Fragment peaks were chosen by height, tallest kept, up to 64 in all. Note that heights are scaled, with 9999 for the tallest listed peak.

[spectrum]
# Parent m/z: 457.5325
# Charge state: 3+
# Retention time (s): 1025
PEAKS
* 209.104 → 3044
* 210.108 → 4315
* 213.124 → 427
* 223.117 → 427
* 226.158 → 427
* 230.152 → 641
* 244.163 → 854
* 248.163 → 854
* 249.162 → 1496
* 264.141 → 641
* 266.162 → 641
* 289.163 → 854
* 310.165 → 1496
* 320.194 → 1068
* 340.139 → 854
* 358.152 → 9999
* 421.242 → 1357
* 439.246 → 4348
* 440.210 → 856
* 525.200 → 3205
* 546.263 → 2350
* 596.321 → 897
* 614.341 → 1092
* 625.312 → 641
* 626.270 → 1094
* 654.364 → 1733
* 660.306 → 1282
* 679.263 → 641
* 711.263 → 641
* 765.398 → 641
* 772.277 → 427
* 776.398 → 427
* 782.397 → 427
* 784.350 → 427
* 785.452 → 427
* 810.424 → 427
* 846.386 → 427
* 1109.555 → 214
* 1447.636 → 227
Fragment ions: 289.163 [y2] | 546.263 [y4] | 660.306 [y5] | 846.386 [y6] | 525.200 [b5]
Proposed sequence: HGESNWNQENR - fairly confident
Mods: none | Molecular formula: C55H79N21O21 | Theoretical neutral mass: 1369.5759 Da | Explained intensity: 16% | Bond coverage: 4 of 10 | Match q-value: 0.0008 | Species: Oncorhynchus mykiss

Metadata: Taxon: Oncorhynchus mykiss. The sample: material: posterior intestinal mucosa; treatment: Yersinia ruckeri biotype 1 (CSF007-82) bath exposure; time: 3 days post exposure; extract: FASP tryptic digest. Enzyme used for proteolysis: trypsin. These spectra were measured on TripleTOF 5600.